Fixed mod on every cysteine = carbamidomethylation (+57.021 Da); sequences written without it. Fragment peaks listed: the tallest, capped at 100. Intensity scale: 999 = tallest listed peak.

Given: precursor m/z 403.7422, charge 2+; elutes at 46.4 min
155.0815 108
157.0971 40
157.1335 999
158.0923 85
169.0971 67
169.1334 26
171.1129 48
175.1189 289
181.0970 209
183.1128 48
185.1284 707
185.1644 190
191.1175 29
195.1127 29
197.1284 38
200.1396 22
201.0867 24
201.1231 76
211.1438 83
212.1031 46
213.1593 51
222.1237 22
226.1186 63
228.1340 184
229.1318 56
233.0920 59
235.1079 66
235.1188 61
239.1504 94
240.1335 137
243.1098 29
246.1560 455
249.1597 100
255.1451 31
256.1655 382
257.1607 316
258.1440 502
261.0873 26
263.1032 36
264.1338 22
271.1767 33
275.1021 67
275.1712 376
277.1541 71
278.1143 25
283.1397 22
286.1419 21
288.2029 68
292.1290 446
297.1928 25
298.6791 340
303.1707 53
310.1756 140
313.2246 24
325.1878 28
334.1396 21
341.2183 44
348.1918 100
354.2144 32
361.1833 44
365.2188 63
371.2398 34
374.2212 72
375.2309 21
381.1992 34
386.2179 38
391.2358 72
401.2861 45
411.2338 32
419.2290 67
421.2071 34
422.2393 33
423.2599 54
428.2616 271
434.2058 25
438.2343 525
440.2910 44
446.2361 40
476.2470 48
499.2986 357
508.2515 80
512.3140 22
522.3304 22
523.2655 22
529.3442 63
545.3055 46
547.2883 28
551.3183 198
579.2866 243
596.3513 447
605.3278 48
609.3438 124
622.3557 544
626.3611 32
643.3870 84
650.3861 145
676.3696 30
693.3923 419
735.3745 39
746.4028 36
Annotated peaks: y2+ +QK = 275.1712, y3+ +Y = 438.2343, y4+ +L = 551.3183, y5+ +A = 622.3557, y6+ +A = 693.3923, b2+ +LA = 185.1284, b3+ +A = 256.1655, y2-H2O+ = 257.1607, y2-NH3+ = 258.1440, y3-NH3+ = 421.2071, y5-NH3+ = 605.3278, y5-NH3++ = 303.1707, y6-NH3+ = 676.3696, a2+ = 157.1335, ALY internal = 348.1918, AALY internal = 419.2290, ALYQ internal = 476.2470
Shortlist:
* LAALYQK (0.99)
Monoisotopic mass: 805.4698 Da; Error: +0.1 ppm; Matched intensity: 43%; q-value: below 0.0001; Source protein: Transcriptional regulator, LysR family (SPO1872, Q5LS96); Residues: 120-126; Organism: Ruegeria pomeroyi; Order not shown by the fragments: Q6-K7

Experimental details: Species listed for the study: Alteromonas macleodii and Ruegeria pomeroyi DSS-3. Sample details: strain: DSS-3; material: cells; medium: glucose + acetate. The digest was prepared with trypsin. Acquired on Orbitrap Fusion.